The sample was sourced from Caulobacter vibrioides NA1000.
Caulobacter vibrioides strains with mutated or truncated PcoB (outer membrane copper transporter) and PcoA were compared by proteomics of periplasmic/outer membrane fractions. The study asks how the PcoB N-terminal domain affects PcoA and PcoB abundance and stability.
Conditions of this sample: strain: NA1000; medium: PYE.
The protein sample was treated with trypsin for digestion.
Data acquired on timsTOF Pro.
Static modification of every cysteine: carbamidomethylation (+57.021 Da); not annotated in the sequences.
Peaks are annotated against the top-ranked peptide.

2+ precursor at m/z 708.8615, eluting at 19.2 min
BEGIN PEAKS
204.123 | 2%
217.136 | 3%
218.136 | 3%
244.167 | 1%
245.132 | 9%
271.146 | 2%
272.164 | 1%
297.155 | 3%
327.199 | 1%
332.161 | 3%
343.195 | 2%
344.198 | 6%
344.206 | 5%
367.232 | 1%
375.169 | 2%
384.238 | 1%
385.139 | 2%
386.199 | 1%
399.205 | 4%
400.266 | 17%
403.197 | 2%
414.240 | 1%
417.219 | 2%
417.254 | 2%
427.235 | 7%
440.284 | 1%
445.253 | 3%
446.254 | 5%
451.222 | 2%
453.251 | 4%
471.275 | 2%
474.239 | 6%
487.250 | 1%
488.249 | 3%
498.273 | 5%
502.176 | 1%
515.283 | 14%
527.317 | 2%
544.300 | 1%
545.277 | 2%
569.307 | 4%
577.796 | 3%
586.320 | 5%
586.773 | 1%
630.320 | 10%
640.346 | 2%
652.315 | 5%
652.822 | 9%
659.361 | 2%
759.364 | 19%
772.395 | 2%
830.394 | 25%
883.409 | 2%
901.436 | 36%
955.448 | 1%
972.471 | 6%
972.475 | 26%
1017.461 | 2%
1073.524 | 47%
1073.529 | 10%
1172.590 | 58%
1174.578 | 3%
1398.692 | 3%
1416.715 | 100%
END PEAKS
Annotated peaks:
- 400.266: y3 +PKR
- 630.320: y5 +DD
- 759.364: y6 +E
- 830.394: y7 +A
- 901.436: y8 +A
- 451.222: y8(2+)
- 972.475: y9 +A
- 1073.524: y10 +T
- 1172.590: y11 +V
- 652.315: y12(2+) +M
- 245.132: b2 +IM
- 344.198: b3 +V
- 445.253: b4 +T
- 1017.461: b10
- 955.448: y9-NH3
- 577.796: y11-H2O(2+)
- 427.235: b4-H2O
- 498.273: b5-H2O
- 569.307: b6-H2O
- 640.346: b7-H2O
- 217.136: a2
- 417.254: a4
- 1416.715: precursor
- 332.161: internal MVT
- 343.195: internal VTAA
Suggested sequence: IMVTAAAEDDPKR
Posterior probability: 0.99
PTMs: none | Molecular formula: C59H101N17O21S | Calculated monoisotopic mass: 1415.7079 Da | Mass error: +0.4 ppm | Explained intensity: 77% | Bond coverage: 9 of 12 | Protein: Protein-L-isoaspartate O-methyltransferase (pcm, B8GX51) | Location: 155-167 | Organism: Caulobacter vibrioides | Measured neutral mass: 1415.708 Da